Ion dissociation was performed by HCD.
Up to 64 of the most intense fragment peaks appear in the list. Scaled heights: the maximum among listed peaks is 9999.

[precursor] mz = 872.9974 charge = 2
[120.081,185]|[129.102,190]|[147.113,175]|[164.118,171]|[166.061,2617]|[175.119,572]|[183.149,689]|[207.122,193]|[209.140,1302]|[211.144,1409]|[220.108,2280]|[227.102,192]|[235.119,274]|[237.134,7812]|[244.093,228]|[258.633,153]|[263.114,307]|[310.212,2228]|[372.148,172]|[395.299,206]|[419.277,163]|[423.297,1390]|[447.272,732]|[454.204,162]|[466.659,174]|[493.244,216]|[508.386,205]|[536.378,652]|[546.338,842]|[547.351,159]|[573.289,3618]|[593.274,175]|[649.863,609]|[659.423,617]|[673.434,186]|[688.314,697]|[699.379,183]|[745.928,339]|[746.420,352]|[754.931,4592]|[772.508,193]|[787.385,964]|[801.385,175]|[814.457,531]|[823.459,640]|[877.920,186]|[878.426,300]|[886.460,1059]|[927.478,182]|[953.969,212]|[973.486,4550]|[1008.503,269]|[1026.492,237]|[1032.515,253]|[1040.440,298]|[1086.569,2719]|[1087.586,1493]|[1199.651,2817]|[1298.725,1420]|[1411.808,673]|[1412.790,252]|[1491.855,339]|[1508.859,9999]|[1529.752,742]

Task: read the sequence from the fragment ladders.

The precursor sits at m/z 872.9974 with charge 2+, so the neutral mass is 1743.980 Da.

y ions: C-terminus first, starting mass water plus a proton (19.018):
y1 175.119: +156.101 = R
y ion 573.289: +398.170 = unidentified residues
y ion 688.314: +115.025 = D
y ion 787.385: +99.071 = V
y ion 886.460: +99.075 = V
y ion 973.486: +87.026 = S
y ion 1086.569: +113.083 = L/I
y ion 1199.651: +113.082 = L/I
y ion 1298.725: +99.074 = V
y ion 1411.808: +113.083 = L/I
y ion 1508.859: +97.051 = P
What is left from the last y ion to MH+: 236.13 = maybe H + V; order not shown

b series read N-terminus first; origin at a proton (1.007):
b2 237.134: +236.127 = maybe H + V; order not shown
b4 447.272: +210.138 = maybe L/I + P; order not shown
b5 546.338: +99.066 = V
b6 659.423: +113.085 = L/I
b7 772.508: +113.085 = L/I

Sequence with mass gaps: <236.127>PLVLLSVVD<398.170>R. L = Leu or Ile.

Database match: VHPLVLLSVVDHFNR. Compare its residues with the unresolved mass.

236.127: VH, 236.127 by calculation
398.170: HFN, 398.170 by calculation
Whole peptide: calculated 1743.978 Da, measured 1743.980.

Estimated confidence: very strong
Peaks accounted for:
120.081,immonium F
175.119,y1+
183.149,int PL-CO
207.122,int HP-CO
209.140,a2+
211.144,int PL
235.119,int HP
237.134,b2+
310.212,int PLV
419.277,a4+
423.297,int PLVL
447.272,b4+
536.378,int PLVLL
546.338,b5+
573.289,y4+
649.863,y11++
659.423,b6+
688.314,y5+
745.928,y13-H2O++
746.420,y13-NH3++
754.931,y13++
772.508,b7+
787.385,y6+
814.457,y14-H2O++
823.459,y14++
886.460,y7+
973.486,y8+
1086.569,y9+
1199.651,y10+
1298.725,y11+
1411.808,y12+
1508.859,y13+